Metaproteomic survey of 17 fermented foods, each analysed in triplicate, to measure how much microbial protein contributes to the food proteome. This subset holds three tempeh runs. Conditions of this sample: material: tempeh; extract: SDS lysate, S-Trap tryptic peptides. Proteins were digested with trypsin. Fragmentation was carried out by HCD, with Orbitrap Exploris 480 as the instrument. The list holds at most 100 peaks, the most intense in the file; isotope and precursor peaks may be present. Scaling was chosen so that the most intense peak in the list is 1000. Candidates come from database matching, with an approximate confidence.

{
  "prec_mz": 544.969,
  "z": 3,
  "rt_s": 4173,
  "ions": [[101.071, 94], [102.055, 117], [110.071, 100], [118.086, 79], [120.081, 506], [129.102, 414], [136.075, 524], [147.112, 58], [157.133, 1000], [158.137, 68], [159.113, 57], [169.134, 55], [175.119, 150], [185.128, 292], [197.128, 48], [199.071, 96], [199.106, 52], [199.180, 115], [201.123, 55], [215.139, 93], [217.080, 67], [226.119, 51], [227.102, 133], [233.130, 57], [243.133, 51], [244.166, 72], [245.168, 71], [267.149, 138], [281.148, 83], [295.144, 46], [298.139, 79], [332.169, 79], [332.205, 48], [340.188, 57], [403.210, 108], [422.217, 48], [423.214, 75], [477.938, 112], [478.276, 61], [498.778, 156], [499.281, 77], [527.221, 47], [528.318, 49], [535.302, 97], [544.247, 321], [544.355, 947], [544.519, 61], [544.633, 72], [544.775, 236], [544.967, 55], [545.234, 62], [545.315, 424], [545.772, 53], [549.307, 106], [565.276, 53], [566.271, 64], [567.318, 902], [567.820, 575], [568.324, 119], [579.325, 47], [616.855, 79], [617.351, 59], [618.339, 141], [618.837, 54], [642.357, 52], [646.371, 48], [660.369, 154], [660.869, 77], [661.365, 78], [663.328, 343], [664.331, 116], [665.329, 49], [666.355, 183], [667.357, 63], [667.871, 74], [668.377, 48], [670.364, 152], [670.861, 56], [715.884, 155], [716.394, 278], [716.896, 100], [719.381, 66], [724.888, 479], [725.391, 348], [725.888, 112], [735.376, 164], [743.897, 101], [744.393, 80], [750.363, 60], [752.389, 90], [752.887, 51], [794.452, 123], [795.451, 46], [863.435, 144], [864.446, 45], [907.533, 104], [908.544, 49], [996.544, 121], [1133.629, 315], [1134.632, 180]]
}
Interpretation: AIESVPELKSYLGAR
Estimated probability: 99%
Mods: none; Calculated mass: 1631.8883 Da; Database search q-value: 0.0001; Precursor neutral mass: 1631.885 Da; Residues whose order the peaks leave open: A1-I2, P6-E7, Y11-A14
Fragment annotation:
imm. E 102.06
imm. Y 136.08
a2 157.13
a2 M+1 158.14
internal VP-28 169.13
y1 175.12
b2 185.13
internal VP 197.13
internal ES-18 199.07
internal PE-28 199.11
internal IE-28 215.14
internal ES 217.08
internal PE 227.10
internal IE 243.13
internal PEL 340.19
precursor^3 544.97
y10^2 567.32
y10^2 M+1 567.82
y10^2 M+2 568.32
y5 579.33
y11^2 616.86
y11^2 M+1 617.35
y12^2 660.37
y12^2 M+1 660.87
y12^2 M+2 661.37
y6 666.36
y6 M+1 667.36
y13-18^2 715.88
y13^2 724.89
y13^2 M+1 725.39
y13^2 M+2 725.89
y7 794.45
y7 M+1 795.45
y8 907.53
y8 M+1 908.54
y10 1133.63
y10 M+1 1134.63